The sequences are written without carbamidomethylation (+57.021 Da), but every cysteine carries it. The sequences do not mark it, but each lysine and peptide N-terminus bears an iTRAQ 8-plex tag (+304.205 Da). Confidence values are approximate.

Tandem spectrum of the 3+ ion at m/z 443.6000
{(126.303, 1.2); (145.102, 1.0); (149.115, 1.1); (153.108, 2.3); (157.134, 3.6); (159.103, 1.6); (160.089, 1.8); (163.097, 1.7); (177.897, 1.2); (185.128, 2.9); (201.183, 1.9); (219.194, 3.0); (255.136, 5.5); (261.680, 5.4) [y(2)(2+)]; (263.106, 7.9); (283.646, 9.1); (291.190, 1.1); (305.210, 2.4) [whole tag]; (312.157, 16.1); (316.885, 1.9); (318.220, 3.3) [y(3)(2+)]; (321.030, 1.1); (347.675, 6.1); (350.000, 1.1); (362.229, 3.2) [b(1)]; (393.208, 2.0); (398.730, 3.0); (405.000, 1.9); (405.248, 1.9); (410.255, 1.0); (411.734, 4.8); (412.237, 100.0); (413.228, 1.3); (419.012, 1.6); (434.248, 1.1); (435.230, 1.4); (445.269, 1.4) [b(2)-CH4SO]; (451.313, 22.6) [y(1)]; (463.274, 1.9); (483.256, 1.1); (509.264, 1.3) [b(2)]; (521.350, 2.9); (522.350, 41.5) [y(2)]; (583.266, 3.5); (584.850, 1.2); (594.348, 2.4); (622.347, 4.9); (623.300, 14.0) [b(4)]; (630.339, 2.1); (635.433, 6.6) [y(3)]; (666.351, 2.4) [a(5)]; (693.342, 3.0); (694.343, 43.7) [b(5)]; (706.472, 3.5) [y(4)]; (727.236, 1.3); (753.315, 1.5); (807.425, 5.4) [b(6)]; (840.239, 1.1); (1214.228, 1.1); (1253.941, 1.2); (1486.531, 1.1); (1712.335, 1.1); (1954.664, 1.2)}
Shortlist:
- GM[Oxidation]GGAIAK	99%
Chemical formula: C43[13C]14H101N15[15N]2O16S; Calculated mass: 1327.7743 Da; Error: +2.9 ppm; Share of listed intensity explained: 41%; Cleavages seen: 6 of 7; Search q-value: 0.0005; Species: Phaeodactylum tricornutum; Observed mass: 1327.778 Da; Order taken from the database: none

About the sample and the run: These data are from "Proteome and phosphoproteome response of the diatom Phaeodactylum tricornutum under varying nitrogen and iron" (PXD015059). Organism(s): Phaeodactylum tricornutum. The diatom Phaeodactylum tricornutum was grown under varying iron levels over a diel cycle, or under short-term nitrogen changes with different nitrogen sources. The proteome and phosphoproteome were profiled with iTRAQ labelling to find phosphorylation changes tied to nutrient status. Sample conditions: material: cells. enzyme=trypsin. MS instrument: LTQ Orbitrap Velos.